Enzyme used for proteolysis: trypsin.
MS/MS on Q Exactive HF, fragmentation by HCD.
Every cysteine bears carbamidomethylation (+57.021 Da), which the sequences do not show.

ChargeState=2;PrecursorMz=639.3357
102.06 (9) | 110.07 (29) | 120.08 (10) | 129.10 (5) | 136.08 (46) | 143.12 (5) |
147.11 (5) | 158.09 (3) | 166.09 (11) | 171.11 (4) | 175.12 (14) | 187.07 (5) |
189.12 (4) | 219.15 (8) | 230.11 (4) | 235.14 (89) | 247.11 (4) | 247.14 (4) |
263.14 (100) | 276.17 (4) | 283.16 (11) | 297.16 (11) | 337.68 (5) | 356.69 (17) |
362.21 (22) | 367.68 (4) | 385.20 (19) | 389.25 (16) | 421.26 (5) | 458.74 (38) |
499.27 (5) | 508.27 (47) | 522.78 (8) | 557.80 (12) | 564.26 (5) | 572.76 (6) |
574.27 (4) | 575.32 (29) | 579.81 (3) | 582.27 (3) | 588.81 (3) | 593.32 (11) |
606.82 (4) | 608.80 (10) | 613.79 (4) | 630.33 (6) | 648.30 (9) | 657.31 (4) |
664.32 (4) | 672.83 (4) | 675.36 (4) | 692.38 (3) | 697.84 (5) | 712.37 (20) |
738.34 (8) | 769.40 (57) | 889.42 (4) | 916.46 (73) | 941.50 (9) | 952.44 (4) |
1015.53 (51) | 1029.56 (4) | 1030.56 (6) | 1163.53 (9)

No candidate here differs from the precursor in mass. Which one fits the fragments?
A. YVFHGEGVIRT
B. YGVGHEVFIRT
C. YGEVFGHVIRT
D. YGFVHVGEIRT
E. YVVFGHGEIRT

Best fit: E
The number of matched b and y ions is 8 for A, 5 for B, 5 for C, 6 for D and 16 for E.

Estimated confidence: confident, 99%
Identified fragments: 276.17: y2; 389.25: y3; 575.32: y5; 712.37: y6; 356.69: y6²⁺; 769.40: y7; 385.20: y7²⁺; 916.46: y8; 458.74: y8²⁺; 1015.53: y9; 508.27: y9²⁺; 557.80: y10²⁺; 263.14: b2; 362.21: b3; 889.42: b8; 579.81: b10²⁺; 102.06: y1-H2O; 499.27: y9-H2O²⁺; 235.14: a2; 630.33: prec-H2O²⁺; 187.07: internal-GE; 219.15: internal-VF-CO; 247.14: internal-VF; 110.07: imm. H; 120.08: imm. F; 136.08: imm. Y